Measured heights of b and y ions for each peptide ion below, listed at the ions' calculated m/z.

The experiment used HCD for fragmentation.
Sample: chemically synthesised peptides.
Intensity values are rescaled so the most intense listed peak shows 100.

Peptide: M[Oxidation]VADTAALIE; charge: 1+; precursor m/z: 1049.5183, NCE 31
247.1111 32 b2
318.1482 48 b3
433.1751 43 b4
534.2228 33 b5
605.2599 58 b6
676.2971 100 b7
789.3811 37 b8

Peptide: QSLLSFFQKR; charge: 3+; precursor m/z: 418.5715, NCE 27
175.1190 10 y1
216.0979 2 b2
289.6741 15 y4^2
303.2139 9 y2
329.1819 2 b3
363.2083 26 y5^2
406.7243 100 y6^2
431.2725 27 y3
463.2664 60 y7^2
519.8083 15 y8^2
563.3244 11 y9^2
578.3409 46 y4
725.4093 14 y5
812.4413 24 y6
925.5254 4 y7

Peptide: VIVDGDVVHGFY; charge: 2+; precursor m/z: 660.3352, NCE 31
182.0812 23 y1
213.1598 100 b2
312.2282 6 b3
329.1496 1 y2
427.2551 2 b4
484.2766 3 b5
523.2300 50 y4
554.2589 2 y10^2
599.3035 1 b6
622.2984 12 y5
721.3668 6 y6
797.4404 1 b8
836.3937 3 y7
893.4152 20 y8
1008.4421 33 y9
1107.5105 62 y10
1220.5946 4 y11

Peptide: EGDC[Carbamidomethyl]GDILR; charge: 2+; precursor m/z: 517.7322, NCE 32
175.1190 39 y1
187.0713 10 b2
288.2030 47 y2
367.1867 19 y6^2
401.2871 36 y3
516.3140 34 y4
573.3355 100 y5
733.3661 24 y6
848.3931 12 y7
905.4146 11 y8

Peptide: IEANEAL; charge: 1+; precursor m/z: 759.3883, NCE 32
132.1019 10 y1
203.1390 7 y2
243.1339 100 b2
314.1711 37 b3
428.2140 33 b4
557.2566 48 b5
628.2937 10 b6

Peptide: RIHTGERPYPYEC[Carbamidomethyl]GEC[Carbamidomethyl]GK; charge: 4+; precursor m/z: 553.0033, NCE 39
147.1128 11 y1
204.1343 15 y2
270.1924 3 b2
316.5105 2 b8^3
355.6335 3 y6^2
364.1649 30 y3
370.8650 12 b9^3
403.2159 4 b10^3
407.2514 7 b3
425.7357 9 b7^2
474.2621 4 b8^2
493.2075 5 y4
550.2290 24 y5
555.7938 100 b9^2
604.3202 5 b10^2
685.8518 15 b11^2
694.3631 3 b6
710.2596 18 y6
750.3731 10 b12^2
839.3022 7 y7
858.8992 2 b14^2
1002.3655 2 y8
1099.4183 1 y9

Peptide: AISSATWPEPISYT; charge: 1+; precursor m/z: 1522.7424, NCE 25
531.2773 3 b6
580.2977 15 y5
717.3566 15 b7
806.3931 100 y7
814.4094 1 b8
943.4520 10 b9
992.4724 18 y8
1093.5200 6 y9
1153.5887 11 b11
1164.5571 2 y10
1240.6208 4 b12
1251.5892 1 y11
1338.6212 3 y12
1403.6842 5 b13

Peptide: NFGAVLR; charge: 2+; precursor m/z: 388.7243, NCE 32
175.1190 24 y1
262.1186 6 b2
288.2030 13 y2
319.1401 2 b3
387.2714 18 y3
458.3085 22 y4
515.3300 100 y5
662.3984 8 y6

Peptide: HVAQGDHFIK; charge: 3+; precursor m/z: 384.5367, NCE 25
147.1128 39 y1
237.1346 48 b2
260.1969 10 y2
272.6657 35 y4^2
308.1717 16 b3
373.1725 100 b7^2
407.2653 23 y3
446.7067 93 b8^2
458.2378 38 y8^2
507.7720 24 y9^2
544.3242 17 y4
608.2787 18 b6
716.3726 37 y6
745.3376 22 b7

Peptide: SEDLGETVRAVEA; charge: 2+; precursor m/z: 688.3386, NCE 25
217.0819 39 b2
219.0975 21 y2
318.1660 4 y3
332.1089 100 b3
389.2031 2 y4
445.1929 19 b4
494.2407 10 b9^2
502.2144 9 b5
529.7593 30 b10^2
545.3042 20 y5
579.2935 10 b11^2
580.3013 1 y11^2
631.2570 8 b6
643.8148 13 b12^2
644.3726 14 y6
732.3046 3 b7
745.4203 32 y7
831.3730 2 b8
874.4629 18 y8
931.4843 80 y9
987.4742 7 b9
1044.5684 15 y10
1058.5112 15 b10
1157.5797 35 b11
1159.5953 22 y11

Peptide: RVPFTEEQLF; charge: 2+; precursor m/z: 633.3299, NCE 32
166.0863 64 y1
256.1768 31 b2
279.1703 20 y2
430.2191 6 b7^2
500.2980 16 b4
550.7904 6 b9^2
601.3456 18 b5
730.3882 57 b6
859.4308 46 b7
987.4894 100 b8
1100.5735 13 b9

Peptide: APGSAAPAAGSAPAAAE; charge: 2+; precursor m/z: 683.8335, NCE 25
148.0604 34 y1
169.0972 26 b2
219.0975 66 y2
290.1347 17 y3
313.1506 4 b4
361.1718 2 y4
384.1878 12 b5
455.2249 68 b6
458.2245 100 y5
529.2617 8 y6
552.2776 4 b7
623.3148 13 b8
673.3151 3 y8
694.3519 20 b9
744.3522 1 y9
751.3734 4 b10
838.4053 11 b11
909.4424 79 b12
912.4421 9 y11
1077.5323 15 b14
1148.5695 18 b15
1219.6066 3 b16

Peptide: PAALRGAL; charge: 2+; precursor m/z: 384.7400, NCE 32
132.1019 3 y1
169.0972 12 b2
240.1343 2 b3
416.2616 4 y4
529.3456 9 y5
600.3828 56 y6
637.3780 2 b7
671.4199 100 y7